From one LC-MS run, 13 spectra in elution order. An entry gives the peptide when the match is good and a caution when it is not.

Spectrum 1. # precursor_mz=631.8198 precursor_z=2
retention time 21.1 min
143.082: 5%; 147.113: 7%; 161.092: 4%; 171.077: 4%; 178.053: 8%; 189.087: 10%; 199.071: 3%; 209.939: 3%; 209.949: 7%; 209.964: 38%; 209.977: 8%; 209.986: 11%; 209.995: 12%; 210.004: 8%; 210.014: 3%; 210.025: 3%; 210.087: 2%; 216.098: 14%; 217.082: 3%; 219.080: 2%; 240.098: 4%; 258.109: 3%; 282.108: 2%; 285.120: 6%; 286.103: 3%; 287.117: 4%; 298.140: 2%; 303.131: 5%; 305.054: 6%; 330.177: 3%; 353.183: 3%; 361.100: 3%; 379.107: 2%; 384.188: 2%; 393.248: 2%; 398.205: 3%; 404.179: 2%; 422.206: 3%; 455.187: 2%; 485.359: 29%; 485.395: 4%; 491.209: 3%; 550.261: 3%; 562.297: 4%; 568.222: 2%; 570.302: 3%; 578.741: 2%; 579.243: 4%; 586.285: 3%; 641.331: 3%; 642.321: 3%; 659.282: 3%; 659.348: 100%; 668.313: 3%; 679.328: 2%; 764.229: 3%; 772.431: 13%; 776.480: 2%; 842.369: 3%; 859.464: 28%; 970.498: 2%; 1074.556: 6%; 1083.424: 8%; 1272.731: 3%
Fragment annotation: 562.297 y5+, 659.348 y6+, 330.177 y6++, 772.431 y7+, 859.464 y8+, 1074.556 y10+, 189.087 b2+, 404.179 b4+, 491.209 b5+, 641.331 y6-H2O+, 642.321 y6-NH3+, 970.498 y9-NH3+, 171.077 b2-H2O+, 258.109 b3-H2O+, 586.285 b6-H2O+, 161.092 a2+, 216.098 int. SQ, 285.120 int. SQS-H2O, 303.131 int. SQS, 384.188 int. PASQ
Hits:
- STSQSLPASQTR, probability 0.90
Modifications: none
Calculated mass: 1261.6262 Da
Share of listed intensity explained: 48%
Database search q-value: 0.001
Source protein: Murinoglobulin-1 (Mug1, P28665)
Location: 565-576

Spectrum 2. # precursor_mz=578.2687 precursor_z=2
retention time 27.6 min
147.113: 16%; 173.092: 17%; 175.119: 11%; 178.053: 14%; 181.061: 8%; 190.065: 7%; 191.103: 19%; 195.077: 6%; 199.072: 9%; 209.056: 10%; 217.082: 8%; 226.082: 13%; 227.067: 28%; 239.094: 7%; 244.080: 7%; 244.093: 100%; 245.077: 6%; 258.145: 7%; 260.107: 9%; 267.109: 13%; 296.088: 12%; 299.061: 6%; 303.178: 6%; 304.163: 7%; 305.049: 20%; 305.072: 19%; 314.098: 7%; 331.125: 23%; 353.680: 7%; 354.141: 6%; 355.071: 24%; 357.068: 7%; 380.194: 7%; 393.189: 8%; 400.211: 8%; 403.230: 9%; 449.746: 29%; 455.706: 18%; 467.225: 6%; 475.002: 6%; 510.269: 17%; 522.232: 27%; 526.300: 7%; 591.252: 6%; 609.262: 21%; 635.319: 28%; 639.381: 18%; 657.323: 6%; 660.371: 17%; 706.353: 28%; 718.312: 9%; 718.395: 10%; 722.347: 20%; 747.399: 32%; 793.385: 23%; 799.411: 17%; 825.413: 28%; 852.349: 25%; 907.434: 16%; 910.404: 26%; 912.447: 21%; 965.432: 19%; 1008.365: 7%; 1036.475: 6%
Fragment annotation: 191.103 y2+, 657.323 y6+, 825.413 y8+, 912.447 y9+, 244.093 b2+, 331.125 b3+, 852.349 b8+, 965.432 b9+, 1036.475 b10+, 173.092 y2-H2O+, 226.082 b2-H2O+, 227.067 b2-NH3+, 314.098 b3-NH3+, 354.141 int. SHE, 380.194 int. HEI, 393.189 int. PASH, 467.225 int. SHEI, 522.232 int. PASHE, 635.319 int. PASHEI
Hits:
- DQSPASHEIAT, probability 0.99
Modifications: none
Calculated mass: 1154.5204 Da
Share of listed intensity explained: 40%
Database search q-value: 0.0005

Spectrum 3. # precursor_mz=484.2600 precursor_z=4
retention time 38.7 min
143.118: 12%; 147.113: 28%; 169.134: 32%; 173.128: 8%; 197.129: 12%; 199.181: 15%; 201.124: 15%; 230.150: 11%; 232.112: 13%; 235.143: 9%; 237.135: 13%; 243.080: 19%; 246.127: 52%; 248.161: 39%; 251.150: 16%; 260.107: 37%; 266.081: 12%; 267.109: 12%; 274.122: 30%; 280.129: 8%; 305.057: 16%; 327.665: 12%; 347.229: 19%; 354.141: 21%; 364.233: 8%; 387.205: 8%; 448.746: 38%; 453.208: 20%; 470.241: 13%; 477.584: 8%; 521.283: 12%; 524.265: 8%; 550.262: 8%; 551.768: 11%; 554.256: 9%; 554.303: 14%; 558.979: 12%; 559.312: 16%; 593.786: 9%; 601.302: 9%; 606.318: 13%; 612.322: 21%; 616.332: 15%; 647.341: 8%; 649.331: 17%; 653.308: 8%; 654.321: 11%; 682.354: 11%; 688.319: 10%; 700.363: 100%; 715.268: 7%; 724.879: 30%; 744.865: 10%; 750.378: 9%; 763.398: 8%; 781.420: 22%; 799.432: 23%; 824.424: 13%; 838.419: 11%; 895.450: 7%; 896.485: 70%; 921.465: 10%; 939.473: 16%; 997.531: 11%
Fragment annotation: 147.113 y1+, 248.161 y2+, 347.229 y3+, 700.363 y6+, 799.432 y7+, 896.485 y8+, 448.746 y8++, 997.531 y9+, 724.879 y12++, 781.420 y13++, 521.283 y13+++, 558.979 y14+++, 612.322 y15+++, 260.107 b2+, 230.150 y2-H2O+, 682.354 y6-H2O+, 647.341 y11-H2O++, 232.112 a2+, 169.134 int. PV-CO, 173.128 int. VT-CO, 197.129 int. PV, 201.124 int. VT, 237.135 int. HV, 246.127 int. C(+57.02)L-CO, 251.150 int. LH, 267.109 int. HE, 274.122 int. C(+57.02)L, 354.141 int. SEH, 364.233 int. LLH, 387.205 int. C(+57.02)LL, 453.208 int. VSEH, 524.265 int. C(+57.02)LLH, 550.262 int. PVSEH, 649.331 int. PVSEHV, 559.312 y14+++ 13C
Hits:
- VC(+57.02)LLHEK(+57.02)TPVSEHVTK, probability 0.35
- VC(+57.02)LLH(+57.02)EKTPVSEHVTK, probability 0.30
- VC(+57.02)LLHE(+57.02)KTPVSEHVTK, probability 0.10
These differ only in where the modification sits.

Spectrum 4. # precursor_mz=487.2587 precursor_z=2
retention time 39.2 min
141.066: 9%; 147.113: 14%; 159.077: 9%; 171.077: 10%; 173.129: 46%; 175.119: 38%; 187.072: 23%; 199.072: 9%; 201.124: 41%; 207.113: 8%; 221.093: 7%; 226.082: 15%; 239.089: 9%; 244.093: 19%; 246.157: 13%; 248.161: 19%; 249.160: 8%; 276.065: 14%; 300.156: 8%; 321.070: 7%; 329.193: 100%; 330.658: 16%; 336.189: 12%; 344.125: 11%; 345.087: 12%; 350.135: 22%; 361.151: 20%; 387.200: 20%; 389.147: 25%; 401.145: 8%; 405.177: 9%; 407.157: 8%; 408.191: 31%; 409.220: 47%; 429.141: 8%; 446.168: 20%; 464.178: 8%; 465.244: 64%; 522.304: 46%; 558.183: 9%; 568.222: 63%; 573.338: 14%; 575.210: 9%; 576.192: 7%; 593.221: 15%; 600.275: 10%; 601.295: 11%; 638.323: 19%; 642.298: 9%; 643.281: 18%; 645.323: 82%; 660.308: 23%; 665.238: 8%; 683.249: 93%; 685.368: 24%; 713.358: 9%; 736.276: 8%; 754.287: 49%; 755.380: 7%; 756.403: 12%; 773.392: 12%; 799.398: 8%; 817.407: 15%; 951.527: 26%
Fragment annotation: 175.119 y1+, 329.193 y3+, 660.308 y6+, 330.658 y6++, 773.392 y7+, 387.200 y7++, 201.124 b2+, 645.323 b6+, 799.398 b8+, 642.298 y6-H2O+, 643.281 y6-NH3+, 755.380 y7-H2O+, 173.129 a2+, 389.147 int. PPD(+21.98)G
Hits:
- TVLPPDGPR, carrying a sodium ion in place of a proton (+21.982 Da) at an undetermined site, probability 0.90

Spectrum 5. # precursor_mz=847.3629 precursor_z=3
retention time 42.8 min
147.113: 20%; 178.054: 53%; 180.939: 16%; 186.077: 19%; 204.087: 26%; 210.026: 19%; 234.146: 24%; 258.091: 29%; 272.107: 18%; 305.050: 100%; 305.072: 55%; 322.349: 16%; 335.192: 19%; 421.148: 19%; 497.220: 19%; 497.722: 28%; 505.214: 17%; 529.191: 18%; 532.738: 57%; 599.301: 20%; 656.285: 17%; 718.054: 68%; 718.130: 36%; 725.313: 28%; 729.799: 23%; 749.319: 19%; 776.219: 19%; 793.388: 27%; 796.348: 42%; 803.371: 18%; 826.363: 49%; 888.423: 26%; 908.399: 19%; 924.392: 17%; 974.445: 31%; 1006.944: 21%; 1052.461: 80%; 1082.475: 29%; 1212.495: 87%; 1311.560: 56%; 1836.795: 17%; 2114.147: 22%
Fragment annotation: 147.113 y1+, 234.146 y2+, 335.192 y3+, 599.301 y5+, 793.388 y7+, 908.399 y8+, 1052.461 y10+, 1212.495 y11+, 1311.560 y12+, 656.285 y12++, 729.799 y13++, 272.107 b2+, 529.191 b4+, 725.313 b6+, 796.348 b7+, 924.392 b8+, 1082.475 b10+, 497.220 b9-H2O++, 532.738 b10-H2O++, 258.091 int. PC(+57.02)
Hits:
- C(+39.99)KPC(+57.02)PVAQSAM(+15.99)VC(+57.02)GSDGHTYTSK, probability 0.75

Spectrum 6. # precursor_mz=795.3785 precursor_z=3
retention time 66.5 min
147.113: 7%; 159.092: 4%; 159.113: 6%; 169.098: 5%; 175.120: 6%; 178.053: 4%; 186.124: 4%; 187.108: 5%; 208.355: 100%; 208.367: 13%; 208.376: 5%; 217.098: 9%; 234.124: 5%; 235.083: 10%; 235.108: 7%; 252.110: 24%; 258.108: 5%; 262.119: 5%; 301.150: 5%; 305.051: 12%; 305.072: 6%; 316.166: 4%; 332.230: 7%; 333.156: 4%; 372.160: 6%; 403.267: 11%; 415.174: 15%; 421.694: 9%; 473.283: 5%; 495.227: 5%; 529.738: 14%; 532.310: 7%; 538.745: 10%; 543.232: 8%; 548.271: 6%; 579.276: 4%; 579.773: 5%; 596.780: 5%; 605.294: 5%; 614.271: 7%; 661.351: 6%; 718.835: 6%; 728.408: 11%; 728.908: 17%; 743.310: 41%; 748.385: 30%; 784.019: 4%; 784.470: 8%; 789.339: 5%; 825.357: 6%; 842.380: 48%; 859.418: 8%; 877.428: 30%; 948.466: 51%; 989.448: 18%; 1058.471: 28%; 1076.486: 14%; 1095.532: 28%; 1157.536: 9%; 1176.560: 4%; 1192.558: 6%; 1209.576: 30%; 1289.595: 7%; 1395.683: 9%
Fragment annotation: 147.113 y1+, 332.230 y2+, 403.267 y3+, 532.310 y4+, 661.351 y5+, 748.385 y6+, 877.428 y7+, 948.466 y8+, 1095.532 y9+, 548.271 y9++, 1209.576 y10+, 605.294 y10++, 1395.683 y12+, 252.110 b2+, 415.174 b3+, 543.232 b4+, 614.271 b5+, 743.310 b6+, 372.160 b6++, 842.380 b7+, 421.694 b7++, 989.448 b8+, 495.227 b8++, 1076.486 b9+, 538.745 b9++, 1289.595 b11+, 718.835 b12++, 859.418 y7-H2O+, 1192.558 y10-NH3+, 596.780 y10-NH3++, 235.083 b2-NH3+, 825.357 b7-NH3+, 1058.471 b9-H2O+, 529.738 b9-H2O++, 1157.536 b10-H2O+, 579.276 b10-H2O++, 159.113 int. SV-CO, 169.098 int. SV-H2O, 187.108 int. SV, 217.098 int. FS-H2O, 234.124 int. NF-CO, 235.108 int. FS, 262.119 int. NF, 301.150 int. SVN, 333.156 int. NFA, 579.773 b10-H2O++ 13C
Hits:
- NHYQAEVFSVNFAESEEAK(+57.02)K, probability 0.75
- NHYQAEVFSVNFAESEEAKK(+57.02), probability 0.10
These differ only in where the modification sits.

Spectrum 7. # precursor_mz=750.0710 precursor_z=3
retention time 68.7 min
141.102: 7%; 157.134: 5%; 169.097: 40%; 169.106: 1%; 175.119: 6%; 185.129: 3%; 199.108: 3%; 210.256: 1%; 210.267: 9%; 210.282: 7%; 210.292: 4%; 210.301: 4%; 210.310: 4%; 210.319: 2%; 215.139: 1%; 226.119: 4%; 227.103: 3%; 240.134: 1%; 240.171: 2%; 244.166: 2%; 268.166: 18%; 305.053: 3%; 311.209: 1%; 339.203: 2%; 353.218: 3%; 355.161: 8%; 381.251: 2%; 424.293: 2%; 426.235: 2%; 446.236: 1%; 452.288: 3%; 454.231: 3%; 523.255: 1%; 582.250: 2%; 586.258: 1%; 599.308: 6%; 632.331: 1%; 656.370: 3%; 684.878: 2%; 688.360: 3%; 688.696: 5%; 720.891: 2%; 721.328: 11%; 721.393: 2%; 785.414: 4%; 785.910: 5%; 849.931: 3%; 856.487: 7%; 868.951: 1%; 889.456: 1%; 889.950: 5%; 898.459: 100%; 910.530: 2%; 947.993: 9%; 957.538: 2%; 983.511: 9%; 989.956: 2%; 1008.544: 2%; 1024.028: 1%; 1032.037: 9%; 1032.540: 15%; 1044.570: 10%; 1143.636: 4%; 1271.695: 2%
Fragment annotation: 175.119 y1+, 910.530 y7+, 656.370 y11++, 720.891 y12++, 785.414 y13++, 849.931 y14++, 898.459 y15++, 947.993 y16++, 983.511 y17++, 1032.037 y18++, 688.360 y18+++, 185.129 b2+, 353.218 b4+, 452.288 b5+, 889.456 y15-H2O++, 889.950 y15-NH3++, 157.134 a2+, 424.293 a5+, 141.102 int. AP-CO, 169.097 int. AP, 199.108 int. PE-CO, 226.119 int. PQ, 227.103 int. PE, 240.134 int. APA, 268.166 int. PAV, 339.203 int. APAV, 688.696 y18+++ 13C, 721.393 y12++ 13C, 785.910 y13++ 13C, 1032.540 y18++ 13C
Hits:
- LAPAVPEEESSARPQFHILR isolated at M+1, probability 0.99
Modifications: none
Calculated mass: 2246.1808 Da
Share of listed intensity explained: 71%
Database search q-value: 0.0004
Source protein: A disintegrin and metalloproteinase with thrombospondin motifs 1 (Adamts1, P97857)
Location: 176-195

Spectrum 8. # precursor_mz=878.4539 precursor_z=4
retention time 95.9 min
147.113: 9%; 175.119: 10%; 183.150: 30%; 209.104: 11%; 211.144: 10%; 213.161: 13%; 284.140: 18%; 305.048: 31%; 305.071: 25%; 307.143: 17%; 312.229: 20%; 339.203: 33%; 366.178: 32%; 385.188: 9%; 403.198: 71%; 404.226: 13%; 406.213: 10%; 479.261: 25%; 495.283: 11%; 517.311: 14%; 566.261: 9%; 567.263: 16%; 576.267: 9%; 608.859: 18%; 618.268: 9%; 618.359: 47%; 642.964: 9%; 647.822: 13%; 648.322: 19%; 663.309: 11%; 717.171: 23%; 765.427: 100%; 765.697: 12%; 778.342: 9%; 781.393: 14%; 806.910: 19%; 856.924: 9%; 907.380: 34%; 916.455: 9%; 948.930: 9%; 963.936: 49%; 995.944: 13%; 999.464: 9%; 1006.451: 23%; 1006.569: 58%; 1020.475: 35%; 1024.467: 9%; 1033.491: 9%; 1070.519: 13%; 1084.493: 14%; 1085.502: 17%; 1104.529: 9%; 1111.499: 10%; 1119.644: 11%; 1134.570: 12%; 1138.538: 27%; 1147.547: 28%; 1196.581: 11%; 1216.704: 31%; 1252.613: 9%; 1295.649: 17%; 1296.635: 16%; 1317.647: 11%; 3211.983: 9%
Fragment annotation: 175.119 y1+, 404.226 y3+, 517.311 y4+, 618.359 y5+, 765.427 y6+, 1006.569 y8+, 1216.704 y10+, 608.859 y10++, 366.178 b3+, 479.261 b4+, 1070.519 b10+, 806.910 b14++, 1147.547 b21++, 1252.613 b23++, 1138.538 b21-H2O++, 339.203 int. PIQ
Hits:
- VEHISSTTSQLSWRPGPDNNSPIQIFTIQTR isolated at M+1, probability 0.90
Modifications: none
Calculated mass: 3508.7699 Da
Share of listed intensity explained: 38%
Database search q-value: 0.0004
Source protein: Contactin-6 (Cntn6, Q9JMB8)
Location: 606-636

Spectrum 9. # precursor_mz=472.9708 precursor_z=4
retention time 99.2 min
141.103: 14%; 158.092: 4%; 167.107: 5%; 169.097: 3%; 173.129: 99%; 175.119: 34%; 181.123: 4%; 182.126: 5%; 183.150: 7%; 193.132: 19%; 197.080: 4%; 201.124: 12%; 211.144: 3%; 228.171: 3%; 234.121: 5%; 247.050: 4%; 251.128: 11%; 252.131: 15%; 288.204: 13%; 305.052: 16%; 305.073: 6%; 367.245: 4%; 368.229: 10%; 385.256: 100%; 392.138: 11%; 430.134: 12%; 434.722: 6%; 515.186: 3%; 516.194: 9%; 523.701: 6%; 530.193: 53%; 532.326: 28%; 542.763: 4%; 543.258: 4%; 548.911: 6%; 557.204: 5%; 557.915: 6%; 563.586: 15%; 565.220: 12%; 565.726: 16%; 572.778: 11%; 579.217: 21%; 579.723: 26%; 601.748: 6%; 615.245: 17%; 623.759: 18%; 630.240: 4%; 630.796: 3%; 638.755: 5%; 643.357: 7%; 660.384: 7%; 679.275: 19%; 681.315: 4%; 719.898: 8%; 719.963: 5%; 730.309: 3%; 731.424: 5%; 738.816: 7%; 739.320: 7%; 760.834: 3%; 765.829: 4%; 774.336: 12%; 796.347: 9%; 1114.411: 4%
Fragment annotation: no assignments
Hits: no reliable match

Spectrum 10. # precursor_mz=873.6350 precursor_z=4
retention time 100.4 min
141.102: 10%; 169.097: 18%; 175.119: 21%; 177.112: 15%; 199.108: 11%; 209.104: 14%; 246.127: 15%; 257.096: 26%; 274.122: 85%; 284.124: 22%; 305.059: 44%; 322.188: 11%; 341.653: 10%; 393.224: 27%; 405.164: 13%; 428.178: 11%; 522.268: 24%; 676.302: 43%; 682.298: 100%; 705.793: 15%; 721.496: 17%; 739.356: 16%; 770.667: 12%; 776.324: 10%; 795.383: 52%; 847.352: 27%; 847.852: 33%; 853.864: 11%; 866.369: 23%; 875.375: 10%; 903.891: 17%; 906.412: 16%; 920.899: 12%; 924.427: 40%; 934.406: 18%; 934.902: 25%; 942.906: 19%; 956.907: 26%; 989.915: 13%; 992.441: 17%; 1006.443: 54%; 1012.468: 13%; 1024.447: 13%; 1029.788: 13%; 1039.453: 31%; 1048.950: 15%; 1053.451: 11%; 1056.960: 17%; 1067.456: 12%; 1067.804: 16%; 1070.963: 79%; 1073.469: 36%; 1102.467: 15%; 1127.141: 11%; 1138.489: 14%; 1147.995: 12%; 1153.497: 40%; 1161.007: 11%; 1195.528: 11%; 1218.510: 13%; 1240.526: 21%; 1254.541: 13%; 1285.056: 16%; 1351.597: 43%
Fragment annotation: 175.119 y1+, 322.188 y2+, 393.224 y3+, 522.268 y4+, 682.298 y5+, 341.653 y5++, 795.383 y6+, 924.427 y7+, 1039.453 y8+, 1153.497 y9+, 1254.541 y10+, 1351.597 y11+, 676.302 y11++, 1240.526 y20++, 1029.788 y26+++, 1073.469 y27+++, 274.122 b2+, 405.164 b3+, 1012.468 b9+, 776.324 b13++, 875.375 b15++, 956.907 b16++, 1006.443 b17++, 1070.963 b18++, 906.412 y7-H2O+, 866.369 b15-H2O++, 1161.007 b20-H2O++, 246.127 a2+, 199.108 int. PT, 428.178 int. PTND
Hits:
- LC(+57.02)MAALSHQPQEFPTYVEPTNDEIC(+57.02)EAFR + a potassium ion in place of a proton (+37.956 Da) (site open), probability 0.90
Source protein: Vitamin D-binding protein (Gc, P21614)
Location: 121-149

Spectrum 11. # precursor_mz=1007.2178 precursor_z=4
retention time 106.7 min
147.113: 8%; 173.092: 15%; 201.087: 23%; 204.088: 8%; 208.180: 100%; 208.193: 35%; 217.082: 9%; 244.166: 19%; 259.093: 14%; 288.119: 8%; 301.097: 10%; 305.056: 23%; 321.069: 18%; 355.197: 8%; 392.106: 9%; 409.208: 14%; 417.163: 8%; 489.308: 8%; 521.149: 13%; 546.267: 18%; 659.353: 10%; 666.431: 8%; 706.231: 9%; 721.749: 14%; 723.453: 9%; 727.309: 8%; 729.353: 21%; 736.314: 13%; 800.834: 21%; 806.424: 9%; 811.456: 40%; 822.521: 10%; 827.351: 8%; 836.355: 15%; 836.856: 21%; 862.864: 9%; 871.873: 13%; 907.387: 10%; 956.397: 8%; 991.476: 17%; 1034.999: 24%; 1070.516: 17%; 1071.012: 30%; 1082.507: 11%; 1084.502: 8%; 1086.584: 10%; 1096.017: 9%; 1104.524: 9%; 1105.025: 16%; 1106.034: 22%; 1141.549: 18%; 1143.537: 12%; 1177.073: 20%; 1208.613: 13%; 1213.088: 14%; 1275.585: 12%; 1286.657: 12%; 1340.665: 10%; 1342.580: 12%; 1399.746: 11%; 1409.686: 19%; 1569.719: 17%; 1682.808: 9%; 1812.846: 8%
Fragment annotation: 147.113 y1+, 409.208 y3+, 546.267 y4+, 659.353 y5+, 806.424 y6+, 1208.613 y10+, 1409.686 y13+, 1569.719 y14+, 1682.808 y15+, 991.476 y18++, 1034.999 y19++, 1070.516 y20++, 1106.034 y21++, 1141.549 y22++, 1177.073 y23++, 201.087 b2+, 288.119 b3+, 417.163 b4+, 729.353 b7+, 1084.502 b10+, 1342.580 b12+, 736.314 b13++, 800.834 b14++, 836.355 b15++, 871.873 b16++, 907.387 b17++, 727.309 b13-H2O++, 827.351 b15-H2O++, 862.864 b16-H2O++, 173.092 a2+, 217.082 int. ES, 259.093 int. EE, 836.856 b15++ 13C, 1071.012 y20++ 13C
Hits:
- AESEVGRPEEEEEEAAAAASGLELC(+57.02)GGSGPFTFLHFDK isolated at M+2, probability 0.99
Modifications: carbamidomethylation on C25
Calculated mass: 4022.8116 Da
Share of listed intensity explained: 51%
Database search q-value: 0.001
Source protein: Adhesion G protein-coupled receptor B2 (Adgrb2, Q8CGM1)
Location: 109-146

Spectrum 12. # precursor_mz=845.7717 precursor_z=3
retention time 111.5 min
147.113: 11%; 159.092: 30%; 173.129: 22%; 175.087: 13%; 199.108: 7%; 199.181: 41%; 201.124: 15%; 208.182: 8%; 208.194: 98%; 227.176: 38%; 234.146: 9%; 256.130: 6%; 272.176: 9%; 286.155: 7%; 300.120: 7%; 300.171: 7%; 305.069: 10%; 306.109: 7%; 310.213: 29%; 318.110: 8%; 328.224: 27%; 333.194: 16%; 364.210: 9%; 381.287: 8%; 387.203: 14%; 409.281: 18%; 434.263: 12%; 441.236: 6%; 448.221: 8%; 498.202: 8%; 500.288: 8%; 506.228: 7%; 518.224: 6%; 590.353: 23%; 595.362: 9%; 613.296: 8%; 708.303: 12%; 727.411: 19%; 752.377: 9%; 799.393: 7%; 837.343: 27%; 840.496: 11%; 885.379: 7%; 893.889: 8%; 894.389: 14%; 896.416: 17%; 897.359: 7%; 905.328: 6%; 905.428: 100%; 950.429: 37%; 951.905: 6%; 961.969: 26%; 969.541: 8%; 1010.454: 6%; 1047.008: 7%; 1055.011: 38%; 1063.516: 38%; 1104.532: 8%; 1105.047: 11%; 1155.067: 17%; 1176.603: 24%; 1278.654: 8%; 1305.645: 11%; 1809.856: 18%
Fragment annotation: 147.113 y1+, 234.146 y2+, 434.263 y4+, 590.353 y6+, 727.411 y7+, 364.210 y7++, 840.496 y8+, 1278.654 y11+, 799.393 y14++, 1809.856 y16+, 905.428 y16++, 961.969 y17++, 1055.011 y18++, 1155.067 y20++, 227.176 b2+, 328.224 b3+, 896.416 y16-H2O++, 310.213 b3-H2O+, 409.281 b4-H2O+, 595.362 b5-H2O+, 199.181 a2+, 173.129 int. TV-CO, 201.124 int. TV, 272.176 int. WL-CO, 286.155 int. VW, 300.120 int. PDS, 300.171 int. WL, 387.203 int. TVW, 500.288 int. LTVW, 159.092 Imm-W
Hits:
- LLTVWLPDSMTTWEIHGVSLSK with a sodium ion in place of a proton (+21.982 Da) (unlocalised), probability 0.90
Source protein: Complement C4-B (C4b, P01029)
Location: 792-813

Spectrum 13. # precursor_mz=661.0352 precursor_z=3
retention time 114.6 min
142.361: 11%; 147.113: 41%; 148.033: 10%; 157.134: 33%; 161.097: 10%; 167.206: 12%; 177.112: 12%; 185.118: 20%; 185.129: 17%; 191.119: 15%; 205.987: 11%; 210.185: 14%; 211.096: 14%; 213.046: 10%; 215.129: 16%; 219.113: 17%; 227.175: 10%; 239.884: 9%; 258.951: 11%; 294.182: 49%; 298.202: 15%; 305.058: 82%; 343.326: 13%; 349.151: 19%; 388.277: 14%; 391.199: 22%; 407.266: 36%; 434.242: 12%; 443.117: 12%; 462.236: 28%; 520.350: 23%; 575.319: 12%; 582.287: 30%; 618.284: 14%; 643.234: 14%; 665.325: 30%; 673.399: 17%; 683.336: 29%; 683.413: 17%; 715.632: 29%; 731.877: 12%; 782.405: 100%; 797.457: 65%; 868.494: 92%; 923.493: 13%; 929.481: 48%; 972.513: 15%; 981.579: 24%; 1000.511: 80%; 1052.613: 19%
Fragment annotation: 147.113 y1+, 294.182 y2+, 407.266 y3+, 520.350 y4+, 683.413 y5+, 797.457 y6+, 868.494 y7+, 981.579 y8+, 1052.613 y9+, 582.287 b5+, 683.336 b6+, 782.405 b7+, 929.481 b8+, 1000.511 b9+, 161.097 b3-H2O++, 665.325 b6-H2O+, 972.513 a9+, 157.134 int. AL-CO, 185.129 int. AL, 191.119 int. FA-CO, 219.113 int. FA, 227.175 int. IL, 349.151 int. ANY, 391.199 int. NYI, 462.236 int. LANY
Hits:
- KLD(-18.01)QDTVFALANYILFK, probability 0.45
- KLDQD(-18.01)TVFALANYILFK, probability 0.45
These differ only in where the modification sits.

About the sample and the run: Derived from Mus musculus. The study tests how amyloid pathology in the 5xFAD Alzheimer's disease mouse model changes the cerebrospinal fluid proteome, using an improved CSF collection method. CSF from 7-month-old 5xFAD mice and wild-type littermates (n = 5 each) was analysed by label-free LC-MS/MS with both data-dependent and data-independent acquisition. The sample: material: cerebrospinal fluid. The digestion used trypsin. Peptides were fragmented with HCD and the spectra were recorded on Q Exactive HF.